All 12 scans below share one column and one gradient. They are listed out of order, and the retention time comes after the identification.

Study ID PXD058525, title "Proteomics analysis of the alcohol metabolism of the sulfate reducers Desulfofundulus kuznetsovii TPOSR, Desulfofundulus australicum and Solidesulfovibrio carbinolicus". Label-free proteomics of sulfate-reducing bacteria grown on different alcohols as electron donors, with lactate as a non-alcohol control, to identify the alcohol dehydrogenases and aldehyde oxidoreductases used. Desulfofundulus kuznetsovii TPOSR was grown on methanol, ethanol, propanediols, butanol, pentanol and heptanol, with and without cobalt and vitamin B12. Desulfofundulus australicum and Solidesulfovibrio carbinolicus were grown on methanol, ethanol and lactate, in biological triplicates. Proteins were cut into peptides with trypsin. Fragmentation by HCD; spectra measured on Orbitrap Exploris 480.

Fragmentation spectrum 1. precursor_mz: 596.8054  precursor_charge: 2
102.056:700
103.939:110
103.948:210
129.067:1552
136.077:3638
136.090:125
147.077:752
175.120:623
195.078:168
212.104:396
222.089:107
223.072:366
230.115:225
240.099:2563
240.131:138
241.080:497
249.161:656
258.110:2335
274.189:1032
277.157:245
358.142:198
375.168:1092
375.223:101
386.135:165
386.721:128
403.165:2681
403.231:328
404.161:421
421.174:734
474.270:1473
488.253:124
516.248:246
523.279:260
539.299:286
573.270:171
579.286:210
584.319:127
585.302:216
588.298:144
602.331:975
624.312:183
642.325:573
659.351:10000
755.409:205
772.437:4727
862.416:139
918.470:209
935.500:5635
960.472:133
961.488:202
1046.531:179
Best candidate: EQYLGQAEVR (confidence 99%)
Matched peaks:
mz,ion
659.351,y6+
935.500,y8+
772.437,y7+
136.077,immonium Y
403.165,b3-H2O+
240.099,b2-H2O+
258.110,b2+
474.270,y4+
274.189,y2+
602.331,y5+
421.174,b3+
102.056,a1+
249.161,int(YL-CO)
175.120,y1+
642.325,y6-NH3+
241.080,b2-NH3+
403.231,y3+
523.279,y9-H2O++
516.248,b4-H2O+
277.157,int(YL)
230.115,a2+
585.302,y5-NH3+
918.470,y8-NH3+
755.409,y7-NH3+
1046.531,y9-NH3+
573.270,b5-H2O+
386.721,y7++
584.319,y5-H2O+
RT: 16.3 min

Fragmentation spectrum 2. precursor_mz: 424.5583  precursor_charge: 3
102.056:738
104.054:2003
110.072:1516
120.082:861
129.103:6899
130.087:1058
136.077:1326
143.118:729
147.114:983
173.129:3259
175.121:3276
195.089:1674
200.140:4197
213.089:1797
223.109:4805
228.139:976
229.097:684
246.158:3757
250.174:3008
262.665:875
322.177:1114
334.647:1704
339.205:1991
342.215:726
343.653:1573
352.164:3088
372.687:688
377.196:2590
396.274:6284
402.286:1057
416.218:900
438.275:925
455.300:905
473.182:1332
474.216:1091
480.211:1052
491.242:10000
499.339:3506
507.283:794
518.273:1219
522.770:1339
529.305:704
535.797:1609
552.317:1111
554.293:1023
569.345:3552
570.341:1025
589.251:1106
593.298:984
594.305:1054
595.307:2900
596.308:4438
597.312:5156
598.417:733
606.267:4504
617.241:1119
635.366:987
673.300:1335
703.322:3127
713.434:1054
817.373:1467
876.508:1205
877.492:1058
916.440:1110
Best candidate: NLKVNPDNMAR (confidence 99%)
Matched peaks:
mz,ion
491.242,y4+
606.267,y5+
200.140,a2+
246.158,y2+
569.345,b5+
175.121,y1+
703.322,y6+
352.164,y6++
377.196,y3+
104.054,immonium M
339.205,b3-NH3+
213.089,int(PD)
343.653,y6-NH3++
817.373,y7+
522.770,y9++
552.317,b5-NH3+
916.440,y8+
589.251,y5-NH3+
474.216,y4-NH3+
228.139,b2+
438.275,b4-NH3+
455.300,b4+
342.215,int(KVN)
RT: 12.0 min

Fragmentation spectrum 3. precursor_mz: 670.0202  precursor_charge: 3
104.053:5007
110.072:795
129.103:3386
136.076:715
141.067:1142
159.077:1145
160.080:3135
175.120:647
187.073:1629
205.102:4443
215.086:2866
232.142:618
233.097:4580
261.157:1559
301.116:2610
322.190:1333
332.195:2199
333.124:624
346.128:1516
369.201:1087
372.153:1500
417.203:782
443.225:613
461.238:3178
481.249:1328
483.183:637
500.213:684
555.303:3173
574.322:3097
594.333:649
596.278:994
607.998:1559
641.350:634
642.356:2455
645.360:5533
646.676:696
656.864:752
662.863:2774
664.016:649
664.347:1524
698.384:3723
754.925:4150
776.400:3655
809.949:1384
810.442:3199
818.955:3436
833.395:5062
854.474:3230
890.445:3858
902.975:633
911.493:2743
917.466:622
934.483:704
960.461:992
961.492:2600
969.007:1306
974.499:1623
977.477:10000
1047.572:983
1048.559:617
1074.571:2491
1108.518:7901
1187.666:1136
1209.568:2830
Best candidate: ADNAQLAHLLKYDSVHGR (confidence 99%)
Matched peaks:
mz,ion
833.395,y7+
754.925,y13++
698.384,y12++
818.955,y14++
854.474,y15++
810.442,y14-NH3++
555.303,y5+
662.863,y11++
911.493,y16++
301.116,b3+
961.492,y8+
1074.571,y9+
187.073,b2+
607.998,y16+++
664.347,parent-NH3+++
372.153,b4+
809.949,y14-H2O++
322.190,int(LAH)
481.249,y8++
969.007,y17++
159.077,a2+
1187.666,y10+
369.201,y3+
1047.572,b10+
110.072,immonium H
417.203,y7++
136.076,immonium Y
934.483,b9+
500.213,b5+
594.333,y10++
664.016,parent-H2O+++
175.120,y1+
483.183,b5-NH3+
902.975,y16-NH3++
917.466,b17++
232.142,y2+
Probable co-eluting peptide: MTMSNMAIEAGGK [z=2] - b2+ 233.097, y3+ 261.157, y4+ 332.195, y5+ 461.238, y6+ 574.322, y7+ 645.360, y8+ 776.400, y9+ 890.445, y10+ 977.477, y11+ 1108.518, y12+ 1209.568
RT: 22.0 min

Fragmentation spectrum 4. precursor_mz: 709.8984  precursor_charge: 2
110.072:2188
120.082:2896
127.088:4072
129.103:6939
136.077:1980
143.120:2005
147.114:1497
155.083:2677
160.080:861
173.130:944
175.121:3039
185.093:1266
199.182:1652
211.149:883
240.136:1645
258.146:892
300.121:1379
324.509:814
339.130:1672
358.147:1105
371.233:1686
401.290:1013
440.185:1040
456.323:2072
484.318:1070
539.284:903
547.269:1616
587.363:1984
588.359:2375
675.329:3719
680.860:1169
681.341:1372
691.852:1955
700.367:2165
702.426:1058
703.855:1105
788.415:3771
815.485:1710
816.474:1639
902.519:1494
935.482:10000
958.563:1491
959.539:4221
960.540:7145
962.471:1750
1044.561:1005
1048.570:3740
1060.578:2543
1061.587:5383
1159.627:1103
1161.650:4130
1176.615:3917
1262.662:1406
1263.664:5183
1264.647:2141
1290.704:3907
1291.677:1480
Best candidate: KELIFLQSMGPR (confidence 99%)
Matched peaks:
mz,ion
935.482,y8+
1161.650,y10+
1290.704,y11+
788.415,y7+
1048.570,y9+
675.329,y6+
175.121,y1+
120.082,immonium F
456.323,a4+
371.233,b3+
240.136,b2-H2O+
547.269,y5+
484.318,b4+
258.146,b2+
RT: 27.9 min

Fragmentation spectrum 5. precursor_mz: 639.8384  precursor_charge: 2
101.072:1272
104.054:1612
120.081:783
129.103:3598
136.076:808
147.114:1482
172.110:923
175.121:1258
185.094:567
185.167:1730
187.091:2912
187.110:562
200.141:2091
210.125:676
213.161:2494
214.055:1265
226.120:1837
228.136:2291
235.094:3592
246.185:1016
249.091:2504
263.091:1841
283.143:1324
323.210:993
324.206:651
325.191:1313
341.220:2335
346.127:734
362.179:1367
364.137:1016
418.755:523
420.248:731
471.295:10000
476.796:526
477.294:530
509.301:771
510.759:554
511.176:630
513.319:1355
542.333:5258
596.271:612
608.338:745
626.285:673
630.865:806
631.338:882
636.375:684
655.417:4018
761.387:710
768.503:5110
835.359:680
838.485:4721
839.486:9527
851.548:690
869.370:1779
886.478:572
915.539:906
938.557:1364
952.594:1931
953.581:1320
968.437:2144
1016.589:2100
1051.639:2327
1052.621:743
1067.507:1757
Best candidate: MMTM[Oxidation]LLAPQVK (confidence 99%)
Matched peaks:
mz,ion
471.295,y4+
542.333,y5+
768.503,y7+
655.417,y6+
129.103,y1-H2O+
235.094,a2+
1016.589,y9+
952.594,y9-CH4SO+
263.091,b2+
104.054,immonium M
147.114,y1+
362.179,int(TM[Oxidation]L)
325.191,int(PQV)
101.072,immonium Q
246.185,y2+
364.137,b3+
915.539,y8+
346.127,b3-H2O+
511.176,b4+
RT: 25.9 min

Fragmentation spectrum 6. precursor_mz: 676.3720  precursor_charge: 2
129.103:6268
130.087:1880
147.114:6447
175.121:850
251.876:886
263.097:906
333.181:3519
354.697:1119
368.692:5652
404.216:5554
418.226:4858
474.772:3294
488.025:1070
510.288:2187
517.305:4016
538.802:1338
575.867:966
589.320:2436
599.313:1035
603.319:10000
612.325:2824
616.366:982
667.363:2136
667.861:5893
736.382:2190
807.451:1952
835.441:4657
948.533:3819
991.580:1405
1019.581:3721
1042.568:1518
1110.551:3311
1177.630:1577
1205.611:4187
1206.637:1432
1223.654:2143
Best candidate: RAEELHVLAGEK (confidence 99%)
Matched peaks:
mz,ion
603.319,b11++
147.114,y1+
129.103,y1-H2O+
667.861,parent-NH3++
368.692,b6++
404.216,y4+
418.226,b7++
835.441,b7+
1205.611,b11+
517.305,y5+
948.533,b8+
1019.581,b9+
333.181,y3+
474.772,b8++
589.320,y11-H2O++
736.382,b6+
510.288,b9++
667.363,parent-H2O++
807.451,a7+
130.087,y1-NH3+
1177.630,y11-H2O+
538.802,b10++
599.313,b5+
616.366,y6+
RT: 11.8 min

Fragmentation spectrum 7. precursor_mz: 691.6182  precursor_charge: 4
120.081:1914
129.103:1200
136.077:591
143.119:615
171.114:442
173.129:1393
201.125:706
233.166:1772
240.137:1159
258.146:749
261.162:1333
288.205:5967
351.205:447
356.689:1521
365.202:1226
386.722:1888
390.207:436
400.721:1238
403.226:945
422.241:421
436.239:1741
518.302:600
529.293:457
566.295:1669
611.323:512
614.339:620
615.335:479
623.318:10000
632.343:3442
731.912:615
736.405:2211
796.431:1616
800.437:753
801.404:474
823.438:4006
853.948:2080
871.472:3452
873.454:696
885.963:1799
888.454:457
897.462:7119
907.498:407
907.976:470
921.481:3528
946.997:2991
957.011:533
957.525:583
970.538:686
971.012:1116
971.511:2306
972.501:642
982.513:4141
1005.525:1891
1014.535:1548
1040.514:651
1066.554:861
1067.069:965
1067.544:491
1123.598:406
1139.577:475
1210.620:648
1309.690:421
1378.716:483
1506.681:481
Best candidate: FLEKNPAAVSDELRAEAVSLGYDLR (confidence 99%)
Matched peaks:
mz,ion
623.318,y5+
897.462,y16++
288.205,y2+
982.513,y18++
823.438,y7+
921.481,b17++
871.472,b8+
632.343,b5+
946.997,y17++
971.511,b18++ isotope
736.405,y6+
853.948,y15++
120.081,immonium F
1005.525,b19-H2O++
885.963,b16++
233.166,a2+
436.239,b8++
566.295,y4+
796.431,y14++
1014.535,b19++
356.689,b6-NH3++
173.129,int(SL-CO)
261.162,b2+
400.721,b7++
365.202,b6++
240.137,int(PAA)
971.012,b18++
1066.554,y20++
800.437,b7+
258.146,int(EK)
201.125,int(SL)
970.538,b9+
614.339,b5-H2O+
143.119,int(AV-CO)
731.912,y13++
518.302,b4+
136.077,immonium Y
529.293,b10++
888.454,y16-H2O++
171.114,int(AV)
390.207,b3+
RT: 37.8 min

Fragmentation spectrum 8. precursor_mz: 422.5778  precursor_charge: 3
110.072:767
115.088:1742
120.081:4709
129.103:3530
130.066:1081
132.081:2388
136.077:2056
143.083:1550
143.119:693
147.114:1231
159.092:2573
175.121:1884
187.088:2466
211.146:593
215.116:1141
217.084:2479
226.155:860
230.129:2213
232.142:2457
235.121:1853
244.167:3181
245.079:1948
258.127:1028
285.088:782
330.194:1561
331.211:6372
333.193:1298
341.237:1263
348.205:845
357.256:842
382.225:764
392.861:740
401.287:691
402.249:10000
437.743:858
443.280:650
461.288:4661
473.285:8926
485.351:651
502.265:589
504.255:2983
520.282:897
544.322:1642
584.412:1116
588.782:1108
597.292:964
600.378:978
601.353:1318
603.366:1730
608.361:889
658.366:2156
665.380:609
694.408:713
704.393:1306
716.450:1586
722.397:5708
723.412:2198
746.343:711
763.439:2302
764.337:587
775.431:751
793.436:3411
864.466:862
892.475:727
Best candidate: HPLLFGGAAAVGR (confidence 99%)
Matched peaks:
mz,ion
402.249,y4+
473.285,y5+
331.211,y3+
722.397,b7+
120.081,immonium F
461.288,b4+
793.436,b8+
232.142,y2+
658.366,y8+
175.121,y1+
235.121,b2+
115.088,int(AA-CO)
544.322,y6+
330.194,b3-H2O+
143.083,int(AA)
601.353,y7+
704.393,b7-H2O+
333.193,b6++
215.116,y2-NH3+
608.361,b5+
864.466,b9+
348.205,b3+
110.072,immonium H
775.431,b8-H2O+
694.408,a7+
443.280,b4-H2O+
665.380,b6+
211.146,int(PL)
RT: 22.5 min

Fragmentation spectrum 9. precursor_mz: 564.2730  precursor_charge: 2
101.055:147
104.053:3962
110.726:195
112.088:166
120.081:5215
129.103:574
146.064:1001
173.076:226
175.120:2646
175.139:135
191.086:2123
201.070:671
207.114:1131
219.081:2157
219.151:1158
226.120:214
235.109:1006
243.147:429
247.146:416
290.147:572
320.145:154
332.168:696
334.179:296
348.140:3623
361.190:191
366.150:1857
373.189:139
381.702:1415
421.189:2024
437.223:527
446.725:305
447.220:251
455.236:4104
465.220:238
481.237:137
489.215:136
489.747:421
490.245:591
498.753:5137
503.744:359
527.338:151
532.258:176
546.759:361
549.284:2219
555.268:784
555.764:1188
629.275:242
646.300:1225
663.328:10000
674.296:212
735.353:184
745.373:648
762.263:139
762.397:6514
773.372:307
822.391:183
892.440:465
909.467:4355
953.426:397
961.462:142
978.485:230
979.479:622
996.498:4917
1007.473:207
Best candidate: MSFVNKMDR (confidence 99%)
Matched peaks:
mz,ion
663.328,y5+
762.397,y6+
120.081,immonium F
498.753,y8++
996.498,y8+
909.467,y7+
455.236,y7++
104.053,immonium M
348.140,b3-H2O+
175.120,y1+
549.284,y4+
219.081,b2+
191.086,a2+
421.189,y3+
366.150,b3+
381.702,y6++
646.300,y5-NH3+
555.764,parent-NH3++
219.151,int(FV-CO)
207.114,int(SF-CO)
235.109,int(SF)
555.268,parent-H2O++
332.168,y5++
201.070,b2-H2O+
745.373,y6-NH3+
979.479,y8-NH3+
490.245,y8-NH3++
290.147,y2+
437.223,a4+
892.440,y7-NH3+
243.147,int(NK)
489.747,y8-H2O++
247.146,int(FV)
953.426,b8+
446.725,y7-NH3++
334.179,int(SFV)
465.220,b4+
978.485,y8-H2O+
361.190,int(FVN)
532.258,y4-NH3+
112.088,immonium R-NH3
373.189,y6-NH3++
489.215,int(NKMD)
RT: 15.0 min

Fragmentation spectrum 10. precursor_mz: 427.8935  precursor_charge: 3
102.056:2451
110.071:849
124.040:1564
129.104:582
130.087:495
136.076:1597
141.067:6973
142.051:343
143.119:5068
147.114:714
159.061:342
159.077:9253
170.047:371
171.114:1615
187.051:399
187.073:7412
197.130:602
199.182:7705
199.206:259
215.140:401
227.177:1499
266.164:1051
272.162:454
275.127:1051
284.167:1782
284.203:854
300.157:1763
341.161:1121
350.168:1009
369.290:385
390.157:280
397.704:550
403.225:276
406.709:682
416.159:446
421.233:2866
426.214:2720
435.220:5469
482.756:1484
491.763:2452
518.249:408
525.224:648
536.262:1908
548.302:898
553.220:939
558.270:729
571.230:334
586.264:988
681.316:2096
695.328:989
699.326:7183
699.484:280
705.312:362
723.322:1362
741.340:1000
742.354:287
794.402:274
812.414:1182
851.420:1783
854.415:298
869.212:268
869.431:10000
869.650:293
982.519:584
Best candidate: GELIGIYDHHK (confidence 99%)
Matched peaks:
mz,ion
869.431,y7+
159.077,a2+
199.182,int(LI-CO)
187.073,b2+
699.326,y5+
435.220,y7++
143.119,int(IG-CO)
421.233,y3+
426.214,y7-H2O++
491.763,y8++
102.056,immonium E
681.316,y5-H2O+
536.262,y4+
851.420,y7-H2O+
300.157,b3+
171.114,int(IG)
136.076,immonium Y
227.177,int(LI)
482.756,y8-H2O++
812.414,y6+
341.161,y5-H2O++
266.164,y2-H2O+
275.127,int(HH)
350.168,y5++
553.220,int(YDHH)
548.302,y9++
110.071,immonium H
147.114,y1+
406.709,y6++
982.519,y8+
129.104,y1-H2O+
397.704,y6-H2O++
130.087,y1-NH3+
272.162,a3+
416.159,int(YDH)
518.249,y4-H2O+
390.157,int(DHH)
403.225,y3-H2O+
794.402,y6-H2O+
RT: 15.3 min

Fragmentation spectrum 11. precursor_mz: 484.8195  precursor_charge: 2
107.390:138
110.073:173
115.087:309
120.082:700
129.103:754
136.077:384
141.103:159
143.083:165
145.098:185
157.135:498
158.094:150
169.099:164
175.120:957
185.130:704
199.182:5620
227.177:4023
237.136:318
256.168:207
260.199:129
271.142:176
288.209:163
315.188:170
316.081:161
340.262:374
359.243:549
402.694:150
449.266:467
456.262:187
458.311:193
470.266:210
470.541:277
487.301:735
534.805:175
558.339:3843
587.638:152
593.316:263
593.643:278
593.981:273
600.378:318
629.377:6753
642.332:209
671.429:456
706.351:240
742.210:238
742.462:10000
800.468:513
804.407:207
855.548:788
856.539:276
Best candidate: LLLAAQAIR (confidence 99%)
Matched peaks:
mz,ion
742.462,y7+
629.377,y6+
199.182,a2+
227.177,b2+
558.339,y5+
175.120,y1+
855.548,y8+
487.301,y4+
185.130,int(LA)
359.243,y3+
157.135,int(LA-CO)
340.262,b3+
115.087,int(AA-CO)
256.168,int(LAA)
271.142,int(AAQ)
315.188,y6++
143.083,int(AA)
158.094,y1-NH3+
RT: 24.7 min

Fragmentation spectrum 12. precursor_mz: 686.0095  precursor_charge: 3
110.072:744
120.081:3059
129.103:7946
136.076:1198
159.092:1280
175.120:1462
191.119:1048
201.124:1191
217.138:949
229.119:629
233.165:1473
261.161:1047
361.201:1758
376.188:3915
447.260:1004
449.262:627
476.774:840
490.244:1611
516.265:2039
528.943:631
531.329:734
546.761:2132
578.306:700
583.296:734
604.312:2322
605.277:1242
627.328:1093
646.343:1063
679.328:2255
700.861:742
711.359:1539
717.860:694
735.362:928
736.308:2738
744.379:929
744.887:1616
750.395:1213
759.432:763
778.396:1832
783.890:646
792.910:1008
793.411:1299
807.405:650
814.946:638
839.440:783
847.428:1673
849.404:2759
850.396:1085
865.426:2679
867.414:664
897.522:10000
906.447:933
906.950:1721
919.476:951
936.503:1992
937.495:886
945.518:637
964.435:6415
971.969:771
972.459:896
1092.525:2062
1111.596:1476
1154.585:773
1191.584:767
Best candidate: RIMDYVSVKDIMDEWR (confidence 99%)
Matched peaks:
mz,ion
964.435,y7+
849.404,y6+
736.308,y5+
865.426,b7+
604.312,b10++
679.328,b5+
546.761,y8++
1092.525,y8+
516.265,b4+
778.396,b6+
361.201,y2+
847.428,b7-H2O+
490.244,y3+
175.120,y1+
159.092,immonium W
605.277,y4+
136.076,immonium Y
201.124,b3++
1191.584,y9+
717.860,b12-NH3++
783.890,b13++
RT: 37.0 min